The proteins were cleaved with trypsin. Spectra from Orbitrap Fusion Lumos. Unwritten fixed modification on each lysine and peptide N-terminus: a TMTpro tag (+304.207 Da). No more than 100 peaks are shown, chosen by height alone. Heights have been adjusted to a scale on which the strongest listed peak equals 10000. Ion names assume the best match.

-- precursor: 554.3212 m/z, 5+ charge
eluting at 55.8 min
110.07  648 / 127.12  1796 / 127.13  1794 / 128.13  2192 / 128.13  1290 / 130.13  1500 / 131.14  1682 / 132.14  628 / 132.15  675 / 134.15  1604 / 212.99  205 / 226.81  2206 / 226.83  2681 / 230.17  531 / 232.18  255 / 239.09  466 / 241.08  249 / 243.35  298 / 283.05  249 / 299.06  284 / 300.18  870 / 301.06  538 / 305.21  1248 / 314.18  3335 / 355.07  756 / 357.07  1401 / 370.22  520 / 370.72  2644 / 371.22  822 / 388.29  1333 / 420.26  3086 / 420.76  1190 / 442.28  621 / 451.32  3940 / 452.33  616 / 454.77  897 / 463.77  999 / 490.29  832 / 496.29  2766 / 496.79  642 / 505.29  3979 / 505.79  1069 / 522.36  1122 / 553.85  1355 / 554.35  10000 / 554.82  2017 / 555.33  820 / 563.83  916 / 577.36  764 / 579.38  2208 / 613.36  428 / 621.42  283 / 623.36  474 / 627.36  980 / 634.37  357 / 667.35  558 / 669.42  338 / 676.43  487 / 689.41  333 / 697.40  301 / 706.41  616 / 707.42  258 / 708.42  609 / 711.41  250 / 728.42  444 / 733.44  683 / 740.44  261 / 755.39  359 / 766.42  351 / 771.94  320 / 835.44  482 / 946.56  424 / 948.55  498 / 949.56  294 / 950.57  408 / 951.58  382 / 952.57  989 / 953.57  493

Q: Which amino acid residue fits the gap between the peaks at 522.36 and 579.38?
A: The gap amounts to 57.02; the matching residue is glycine (G) at residue mass 57.02.

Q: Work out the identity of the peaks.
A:
| m/z | ion |
|---|---|
| 110.07 | imm. H |
| 127.12 | reporter ion |
| 127.13 | reporter ion |
| 128.13 | reporter ion |
| 128.13 | reporter ion |
| 130.13 | reporter ion |
| 131.14 | reporter ion |
| 132.14 | reporter ion |
| 132.15 | reporter ion |
| 134.15 | reporter ion |
| 305.21 | intact tag |
| 314.18 | b3^2+ |
| 370.72 | b4^2+ |
| 371.22 | b4^2+ iso1 |
| 420.26 | b5^2+ |
| 420.76 | b5^2+ iso1 |
| 451.32 | y1 |
| 452.33 | y1 iso1 |
| 454.77 | b6-H2O^2+ |
| 463.77 | b6^2+ |
| 490.29 | b2 |
| 505.29 | b7-H2O^2+ |
| 505.79 | b7-H2O^2+ iso1 |
| 522.36 | y2 |
| 563.83 | b8^2+ |
| 577.36 | int. SGK |
| 579.38 | y3 |
| 613.36 | b9^2+ |
| 627.36 | b3 |
| 676.43 | int. VSGK |
| 706.41 | int. SGKE |
| 708.42 | y4 |
| 728.42 | y8^2+ |
| 740.44 | b4 |
| 771.94 | y9^2+ |

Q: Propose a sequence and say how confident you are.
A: NAHLVSTVVSGKEEEGAK
Certainty: confident

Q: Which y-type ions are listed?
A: y1, y2, y3, y4, y8 and y9.

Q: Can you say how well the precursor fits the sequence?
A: The m/z calculates to 554.3212, so the error is 0.0 ppm.